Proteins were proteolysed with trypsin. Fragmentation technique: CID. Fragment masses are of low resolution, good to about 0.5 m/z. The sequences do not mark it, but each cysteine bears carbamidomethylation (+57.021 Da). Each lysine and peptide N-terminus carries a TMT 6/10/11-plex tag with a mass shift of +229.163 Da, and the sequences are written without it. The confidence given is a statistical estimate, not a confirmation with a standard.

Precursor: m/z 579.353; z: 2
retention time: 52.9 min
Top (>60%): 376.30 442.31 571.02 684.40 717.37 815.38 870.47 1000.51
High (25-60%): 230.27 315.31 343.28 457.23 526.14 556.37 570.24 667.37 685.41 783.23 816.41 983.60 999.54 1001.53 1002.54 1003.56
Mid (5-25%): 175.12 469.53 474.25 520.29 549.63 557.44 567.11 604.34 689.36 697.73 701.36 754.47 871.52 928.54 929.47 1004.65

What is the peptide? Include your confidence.
LNVQWLR (0.99)

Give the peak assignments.
175.12: y1 | 474.25: y3 | 701.36: y5 | 815.38: y6 | 343.28: b1 | 457.23: b2 | 556.37: b3 | 684.40: b4 | 870.47: b5 | 983.60: b6 | 667.37: b4-NH3 | 315.31: a1 | 570.24: precursor-H2O²⁺ | 685.41: b4 iso1 | 871.52: b5 iso1

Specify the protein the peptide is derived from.
Phosphatidylcholine translocator ABCB4 (ABCB4, P21439), residues 1110 to 1116; it is shared, with other genes numbering 2.

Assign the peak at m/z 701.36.
The identity of the m/z 701.36 peak is y5: the last 5 residues (VQWLR), charge 1+.

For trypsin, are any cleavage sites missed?
Zero missed sites.